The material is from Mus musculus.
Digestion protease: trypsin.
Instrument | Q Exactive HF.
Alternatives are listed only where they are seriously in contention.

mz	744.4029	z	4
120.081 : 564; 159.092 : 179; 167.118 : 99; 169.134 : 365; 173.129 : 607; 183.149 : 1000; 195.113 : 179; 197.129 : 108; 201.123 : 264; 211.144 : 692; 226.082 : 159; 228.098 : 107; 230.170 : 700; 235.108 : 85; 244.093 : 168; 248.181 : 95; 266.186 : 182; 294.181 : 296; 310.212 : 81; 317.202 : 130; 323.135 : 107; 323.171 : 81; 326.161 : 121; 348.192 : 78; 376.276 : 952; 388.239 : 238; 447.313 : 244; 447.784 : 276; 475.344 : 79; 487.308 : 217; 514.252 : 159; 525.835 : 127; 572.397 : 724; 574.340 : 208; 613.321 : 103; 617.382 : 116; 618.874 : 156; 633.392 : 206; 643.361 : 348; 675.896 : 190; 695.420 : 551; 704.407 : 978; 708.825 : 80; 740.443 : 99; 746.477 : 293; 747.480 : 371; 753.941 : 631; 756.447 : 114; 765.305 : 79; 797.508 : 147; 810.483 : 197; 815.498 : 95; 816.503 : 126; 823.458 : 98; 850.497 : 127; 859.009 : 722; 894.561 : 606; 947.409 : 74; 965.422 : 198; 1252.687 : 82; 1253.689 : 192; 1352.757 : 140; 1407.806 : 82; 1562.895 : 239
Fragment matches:
376.28  y1
475.34  y2
572.40  y3
797.51  y5
894.56  y6
447.78  y6^2
525.84  y7^2
618.87  y8^2
675.90  y9^2
1407.81  y10
704.41  y10^2
753.94  y11^2
810.48  y12^2
859.01  y13^2
201.12  b2
348.19  b3
965.42  b9
850.50  y13-NH3^2
947.41  b9-H2O
173.13  a2
167.12  int. PP-CO
169.13  int. PV-CO
183.15  int. PL-CO
195.11  int. PP
197.13  int. PV
211.14  int. PL
226.08  int. EN-H2O
235.11  int. FS
244.09  int. EN
294.18  int. PPV
310.21  int. VPL
323.17  int. PPQ
514.25  int. GNWR
120.08  Imm-F
159.09  Imm-W
230.17  intact tag
Possible identities:
- SLFSSAENEPPVPLVGNWRPPQPVK[TMT6plex] | 99%
Mods: a TMT 6/10/11-plex tag on K25; Calculated monoisotopic mass: 2973.5915 Da; Share of listed intensity explained: 71%; Cleavages seen: 15 of 24; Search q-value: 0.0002; Organism: Mus musculus; Order taken from the database: S1-L2, S4-E9, P10-V12, P21-Q22